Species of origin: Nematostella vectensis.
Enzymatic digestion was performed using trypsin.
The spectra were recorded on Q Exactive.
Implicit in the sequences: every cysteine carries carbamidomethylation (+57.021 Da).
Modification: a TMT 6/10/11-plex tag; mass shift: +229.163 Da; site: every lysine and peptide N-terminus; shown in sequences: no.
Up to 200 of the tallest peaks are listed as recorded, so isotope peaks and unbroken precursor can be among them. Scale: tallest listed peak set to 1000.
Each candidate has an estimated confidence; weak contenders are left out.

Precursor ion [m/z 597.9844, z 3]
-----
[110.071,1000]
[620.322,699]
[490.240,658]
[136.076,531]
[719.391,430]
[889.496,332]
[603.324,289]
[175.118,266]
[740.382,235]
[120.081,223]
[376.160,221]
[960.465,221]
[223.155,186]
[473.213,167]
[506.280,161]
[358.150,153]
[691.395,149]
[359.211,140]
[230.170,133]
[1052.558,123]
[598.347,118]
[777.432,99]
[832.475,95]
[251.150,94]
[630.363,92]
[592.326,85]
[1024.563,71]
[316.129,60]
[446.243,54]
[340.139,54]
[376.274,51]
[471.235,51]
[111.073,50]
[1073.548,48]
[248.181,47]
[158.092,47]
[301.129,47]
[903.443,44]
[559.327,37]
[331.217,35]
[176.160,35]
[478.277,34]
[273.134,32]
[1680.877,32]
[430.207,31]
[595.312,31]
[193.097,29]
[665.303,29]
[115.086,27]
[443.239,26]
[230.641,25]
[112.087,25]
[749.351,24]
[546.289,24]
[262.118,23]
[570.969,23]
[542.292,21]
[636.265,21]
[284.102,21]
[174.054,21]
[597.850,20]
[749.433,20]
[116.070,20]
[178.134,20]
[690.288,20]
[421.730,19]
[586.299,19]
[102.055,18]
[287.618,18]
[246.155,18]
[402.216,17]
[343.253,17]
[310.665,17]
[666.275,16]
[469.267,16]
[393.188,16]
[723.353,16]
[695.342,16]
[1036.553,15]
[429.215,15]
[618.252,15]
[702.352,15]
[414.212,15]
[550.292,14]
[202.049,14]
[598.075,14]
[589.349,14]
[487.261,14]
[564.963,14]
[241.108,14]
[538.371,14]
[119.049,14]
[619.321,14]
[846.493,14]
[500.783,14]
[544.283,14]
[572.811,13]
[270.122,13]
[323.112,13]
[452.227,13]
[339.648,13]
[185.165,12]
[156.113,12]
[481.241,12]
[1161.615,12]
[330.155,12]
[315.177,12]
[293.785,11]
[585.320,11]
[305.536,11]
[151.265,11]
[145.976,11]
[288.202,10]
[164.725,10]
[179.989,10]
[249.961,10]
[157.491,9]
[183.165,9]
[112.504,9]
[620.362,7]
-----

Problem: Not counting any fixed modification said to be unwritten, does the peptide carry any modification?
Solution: Yes, list dioxidation on W11.

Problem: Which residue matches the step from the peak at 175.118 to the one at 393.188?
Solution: The spacing of 218.070 matches tryptophan (W) with dioxidation, whose residue mass is 218.069.

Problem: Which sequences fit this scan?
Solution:
1. EFNVLGYHIPW(diox)R: good

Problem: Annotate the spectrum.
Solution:
175.118	y1 +R
393.188	y2 +W(diox)
490.240	y3 +P
603.324	y4 +I
740.382	y5 +H
903.443	y6 +Y
452.227	y6(2+)
960.465	y7 +G
1073.548	y8 +L
359.211	b1 +E
506.280	b2 +F
620.322	b3 +N
719.391	b4 +V
832.475	b5 +L
889.496	b6 +G
1052.558	b7 +Y
595.312	b8(2+) +H
158.092	y1-NH3
376.160	y2-NH3
473.213	y3-NH3
586.299	y4-NH3
723.353	y5-NH3
331.217	a1
592.326	a3
691.395	a4
1024.563	a7
223.155	internal-HI-CO
251.150	internal-HI
262.118	internal-FN
273.134	internal-YH-CO
301.129	internal-YH
316.129	internal-PW(diox)
358.150	internal-GYH
414.212	internal-YHI
429.215	internal-IPW(diox)
471.235	internal-LGYH
102.055	imm E
110.071	imm H
112.087	imm R-NH3
120.081	imm F
136.076	imm Y
230.170	whole tag
111.073	imm H M+1

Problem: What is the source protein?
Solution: Uncharacterized protein (NEMVEDRAFT_v1g245886, A7SKK5), residues 48 to 59.